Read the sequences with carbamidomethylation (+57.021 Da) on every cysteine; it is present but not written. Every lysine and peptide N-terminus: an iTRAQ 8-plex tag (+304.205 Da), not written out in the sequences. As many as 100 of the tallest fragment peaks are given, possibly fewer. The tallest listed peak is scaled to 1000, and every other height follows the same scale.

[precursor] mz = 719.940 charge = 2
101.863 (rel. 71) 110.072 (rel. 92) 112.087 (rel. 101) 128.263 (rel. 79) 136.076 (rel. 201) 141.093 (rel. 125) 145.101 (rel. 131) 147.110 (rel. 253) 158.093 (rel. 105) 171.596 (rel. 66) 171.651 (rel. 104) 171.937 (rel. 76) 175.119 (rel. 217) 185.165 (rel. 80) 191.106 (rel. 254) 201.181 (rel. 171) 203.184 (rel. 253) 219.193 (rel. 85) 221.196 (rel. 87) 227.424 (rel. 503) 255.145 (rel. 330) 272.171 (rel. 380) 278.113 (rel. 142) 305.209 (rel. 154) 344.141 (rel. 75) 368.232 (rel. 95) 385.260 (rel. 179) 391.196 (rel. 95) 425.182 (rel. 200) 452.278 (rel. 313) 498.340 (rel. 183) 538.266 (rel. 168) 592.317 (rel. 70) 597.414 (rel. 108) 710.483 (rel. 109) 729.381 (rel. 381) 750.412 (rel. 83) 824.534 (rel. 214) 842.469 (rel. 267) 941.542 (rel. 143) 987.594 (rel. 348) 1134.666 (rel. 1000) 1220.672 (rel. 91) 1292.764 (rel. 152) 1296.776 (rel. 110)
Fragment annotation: 175.119 y1 | 272.171 y2 | 385.260 y3 | 498.340 y4 | 597.414 y5 | 710.483 y6 | 824.534 y7 | 987.594 y8 | 452.278 b1 | 729.381 b3 | 842.469 b4 | 941.542 b5 | 158.093 y1-17 | 255.145 y2-17 | 368.232 y3-17 | 278.113 internal-YN | 391.196 internal-YNL | 112.087 imm. R-17 | 136.076 imm. Y
Best candidate: FYNLVLLPR
Est. probability: 0.99
Chemical formula: C63[13C]7H111N16[15N]O15
Matched intensity: 46%
Cleavages seen: 8 of 8

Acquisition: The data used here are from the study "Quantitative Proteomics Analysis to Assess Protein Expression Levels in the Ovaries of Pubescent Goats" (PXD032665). The origin of the sample is Capra hircus. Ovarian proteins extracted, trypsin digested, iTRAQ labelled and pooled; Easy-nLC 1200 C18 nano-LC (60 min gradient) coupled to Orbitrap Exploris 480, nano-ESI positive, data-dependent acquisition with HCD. Protein cleavage by trypsin.